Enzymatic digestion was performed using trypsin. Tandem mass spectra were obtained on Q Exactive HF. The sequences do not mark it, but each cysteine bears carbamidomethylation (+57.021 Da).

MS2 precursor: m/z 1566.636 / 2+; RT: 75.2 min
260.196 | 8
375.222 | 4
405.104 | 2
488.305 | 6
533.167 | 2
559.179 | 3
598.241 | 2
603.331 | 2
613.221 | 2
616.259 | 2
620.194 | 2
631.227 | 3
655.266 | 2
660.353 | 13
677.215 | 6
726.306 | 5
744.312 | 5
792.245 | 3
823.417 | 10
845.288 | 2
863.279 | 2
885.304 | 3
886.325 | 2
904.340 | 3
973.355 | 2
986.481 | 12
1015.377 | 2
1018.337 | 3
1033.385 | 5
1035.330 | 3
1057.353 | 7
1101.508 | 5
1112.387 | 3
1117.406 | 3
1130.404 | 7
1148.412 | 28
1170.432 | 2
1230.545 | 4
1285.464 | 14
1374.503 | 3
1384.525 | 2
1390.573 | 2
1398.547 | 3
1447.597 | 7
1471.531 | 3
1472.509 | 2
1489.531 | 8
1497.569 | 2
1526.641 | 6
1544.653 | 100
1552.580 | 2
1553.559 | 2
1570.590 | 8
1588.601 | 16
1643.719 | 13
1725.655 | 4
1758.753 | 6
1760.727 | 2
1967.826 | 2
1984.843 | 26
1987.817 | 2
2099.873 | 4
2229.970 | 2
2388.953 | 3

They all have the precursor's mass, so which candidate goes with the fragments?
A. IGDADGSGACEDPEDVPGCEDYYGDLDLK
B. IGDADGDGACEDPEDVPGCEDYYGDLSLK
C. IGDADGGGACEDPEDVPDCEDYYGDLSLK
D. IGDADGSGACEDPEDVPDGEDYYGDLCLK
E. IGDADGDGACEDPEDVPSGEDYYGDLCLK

IGDADGSGACEDPEDVPGCEDYYGDLDLK, labeled A. Match counts for b and y ions: 25 for A, 1 for B, 1 for C, 16 for D and 1 for E.

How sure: 99%
Assigned peaks: 1544.653: y13; 1148.412: b12; 1984.843: y17; 1588.601: b16; 660.353: y6; 1643.719: y14; 986.481: y8; 823.417: y7; 1489.531: b15; 260.196: y2; 1570.590: b16-H2O; 1447.597: y12; 1130.404: b12-H2O; 1526.641: y13-H2O; 1758.753: y15; 488.305: y4; 744.312: b9; 726.306: b9-H2O; 1101.508: y9; 1033.385: b11; 375.222: y3; 1230.545: y10; 2099.873: y18; 1471.531: b15-H2O; 904.340: b10; 559.179: int PGCED; 1374.503: b14; 2388.953: y20; 1015.377: b11-H2O; 405.104: int CED; 598.241: b7-H2O; 1390.573: y11; 603.331: y5; 886.325: b10-H2O; 655.266: b8-H2O; 616.259: b7; 1967.826: y17-NH3